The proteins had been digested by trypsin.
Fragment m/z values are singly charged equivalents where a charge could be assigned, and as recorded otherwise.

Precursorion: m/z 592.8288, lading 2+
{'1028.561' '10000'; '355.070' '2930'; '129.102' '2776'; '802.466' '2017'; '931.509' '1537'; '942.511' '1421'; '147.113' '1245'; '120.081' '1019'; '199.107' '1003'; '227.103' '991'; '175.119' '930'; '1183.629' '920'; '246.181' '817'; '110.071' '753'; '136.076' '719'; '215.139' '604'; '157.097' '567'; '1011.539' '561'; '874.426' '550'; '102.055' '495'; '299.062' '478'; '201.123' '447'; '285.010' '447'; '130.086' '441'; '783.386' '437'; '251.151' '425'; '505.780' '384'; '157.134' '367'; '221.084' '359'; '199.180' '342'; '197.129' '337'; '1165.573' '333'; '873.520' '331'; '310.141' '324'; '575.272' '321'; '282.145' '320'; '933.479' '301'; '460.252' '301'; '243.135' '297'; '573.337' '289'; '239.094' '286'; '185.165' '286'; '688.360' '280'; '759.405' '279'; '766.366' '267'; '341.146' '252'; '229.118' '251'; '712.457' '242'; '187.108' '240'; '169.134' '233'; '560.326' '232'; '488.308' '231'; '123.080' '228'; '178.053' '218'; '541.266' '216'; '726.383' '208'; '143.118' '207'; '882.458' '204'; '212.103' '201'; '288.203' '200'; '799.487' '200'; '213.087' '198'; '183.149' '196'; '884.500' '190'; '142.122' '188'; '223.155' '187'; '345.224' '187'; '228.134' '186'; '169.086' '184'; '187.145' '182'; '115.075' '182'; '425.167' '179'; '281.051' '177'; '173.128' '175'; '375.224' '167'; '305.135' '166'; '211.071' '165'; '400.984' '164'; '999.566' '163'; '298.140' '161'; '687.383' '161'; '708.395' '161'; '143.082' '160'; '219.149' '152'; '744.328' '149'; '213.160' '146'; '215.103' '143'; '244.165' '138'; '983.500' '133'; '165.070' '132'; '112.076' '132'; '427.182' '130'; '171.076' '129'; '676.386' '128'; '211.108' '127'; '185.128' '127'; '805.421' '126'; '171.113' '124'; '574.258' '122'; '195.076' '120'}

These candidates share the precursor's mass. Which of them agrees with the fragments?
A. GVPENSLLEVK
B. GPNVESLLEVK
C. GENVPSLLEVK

It's A: GVPENSLLEVK. b and y ions matched to peaks: 8 for A, 4 for B and 4 for C.

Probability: 0.99
Explained peaks: y(1) = 147.113, y(2) = 246.181, y(3) = 375.224, y(4) = 488.308, y(7) = 802.466, y(8) = 931.509, y(9) = 1028.561, b(2) = 157.097, y(1)-NH3 = 130.086, y(9)-NH3 = 1011.539, y(9)-H2O^2 = 505.780, a(2) = 129.102, int. VP-CO = 169.134, int. SL-CO = 173.128, int. VP = 197.129, int. PE-CO = 199.107, int. SL = 201.123, int. EV-H2O = 211.108, int. LE-CO = 215.139, int. PE = 227.103, int. EV = 229.118, int. LE = 243.135, int. PEN = 341.146, imm E = 102.055